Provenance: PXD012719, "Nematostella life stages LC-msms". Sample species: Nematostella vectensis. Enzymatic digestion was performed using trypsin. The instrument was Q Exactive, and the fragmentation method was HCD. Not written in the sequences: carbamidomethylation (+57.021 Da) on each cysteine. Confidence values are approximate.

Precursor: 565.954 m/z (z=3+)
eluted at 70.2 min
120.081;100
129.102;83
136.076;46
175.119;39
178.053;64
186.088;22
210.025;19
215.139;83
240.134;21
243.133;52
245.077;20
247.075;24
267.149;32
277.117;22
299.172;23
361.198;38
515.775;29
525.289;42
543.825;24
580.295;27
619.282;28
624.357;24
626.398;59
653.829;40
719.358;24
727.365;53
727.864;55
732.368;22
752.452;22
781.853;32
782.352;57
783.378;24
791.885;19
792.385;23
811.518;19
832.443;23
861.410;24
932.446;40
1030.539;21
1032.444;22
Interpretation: IEFFEYDKVHNVR
Confidence in the match: near certain
Modified residues: none; Chemical formula: C79H114N20O22; Matched intensity: 50%; Bonds covered: 9 of 12; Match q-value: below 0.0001; Protein: Phosphomannomutase (NEMVEDRAFT_v1g159761, A7RKH5); Residues: 146-158; Organism: Nematostella vectensis; Observed mass: 1694.840 Da; Order taken from the database: Y6-D7, H10-V12
Peak assignments:
120.081;100 (imm(F))
129.102;83 (?)
136.076;46 (imm(Y))
175.119;39 (y1)
178.053;64 (?)
186.088;22 (?)
210.025;19 (?)
215.139;83 (a2)
240.134;21 (?)
243.133;52 (b2)
245.077;20 (?)
247.075;24 (?)
267.149;32 (?)
277.117;22 (internal-EF)
299.172;23 (?)
361.198;38 (?)
515.775;29 (y8^2)
525.289;42 (y4)
543.825;24 (?)
580.295;27 (y9^2)
619.282;28 (?)
624.357;24 (y5)
626.398;59 (?)
653.829;40 (y10^2)
719.358;24 (?)
727.365;53 (y11^2)
727.864;55 (y11^2+i)
732.368;22 (?)
752.452;22 (y6)
781.853;32 (?)
782.352;57 (?)
783.378;24 (y12-NH3^2)
791.885;19 (y12^2)
792.385;23 (y12^2+i)
811.518;19 (?)
832.443;23 (?)
861.410;24 (?)
932.446;40 (?)
1030.539;21 (y8)
1032.444;22 (?)